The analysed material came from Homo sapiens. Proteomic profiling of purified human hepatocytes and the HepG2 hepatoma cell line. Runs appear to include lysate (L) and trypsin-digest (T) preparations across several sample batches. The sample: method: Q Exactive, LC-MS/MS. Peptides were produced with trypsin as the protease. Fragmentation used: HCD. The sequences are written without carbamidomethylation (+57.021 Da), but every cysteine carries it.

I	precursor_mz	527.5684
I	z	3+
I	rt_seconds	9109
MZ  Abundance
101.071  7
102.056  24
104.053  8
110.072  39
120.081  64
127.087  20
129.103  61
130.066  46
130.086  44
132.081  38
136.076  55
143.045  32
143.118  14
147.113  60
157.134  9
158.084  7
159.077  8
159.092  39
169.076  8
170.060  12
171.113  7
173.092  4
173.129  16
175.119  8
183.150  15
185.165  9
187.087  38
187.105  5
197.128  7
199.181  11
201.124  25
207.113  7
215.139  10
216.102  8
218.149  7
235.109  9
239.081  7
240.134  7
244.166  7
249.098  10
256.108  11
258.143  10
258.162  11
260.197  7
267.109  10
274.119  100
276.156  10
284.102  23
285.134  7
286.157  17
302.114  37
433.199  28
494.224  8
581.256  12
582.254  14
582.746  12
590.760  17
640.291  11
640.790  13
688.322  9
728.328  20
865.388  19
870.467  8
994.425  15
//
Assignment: DWVWEHFSSMEK
Estimated confidence: almost certain
Theoretical neutral mass: 1579.6766 Da; Error: +4.3 ppm; Intensity explained: 64%; Bond coverage: 9 of 11; From protein: Toll-like receptor 3 (TLR3, O15455); Position in protein: 768-779; Taxon: Homo sapiens; Neutral mass: 1579.683 Da; Order not fixed by the main ion series: D1-W2, S9-M10
Assignments: 102.06 = imm. E, 104.05 = imm. M, 110.07 = imm. H, 120.08 = imm. F, 129.10 = y1-18, 130.07 = y2-17(2+), 130.09 = y1-17, 147.11 = y1, 159.09 = imm. W, 207.11 = internal FS-28, 235.11 = internal FS, 249.10 = internal EH-18, 258.14 = y2-18, 258.16 = internal WV-28, 267.11 = internal EH, 274.12 = a2, 276.16 = y2, 284.10 = b2-18, 285.13 = internal HF, 286.16 = internal WV, 302.11 = b2, 433.20 = y7(2+), 494.22 = y4, 581.26 = y5, 582.25 = y9-17(2+), 590.76 = y9(2+), 640.29 = y10(2+), 640.79 = y10(2+) M+1, 728.33 = y6, 865.39 = y7, 994.43 = y8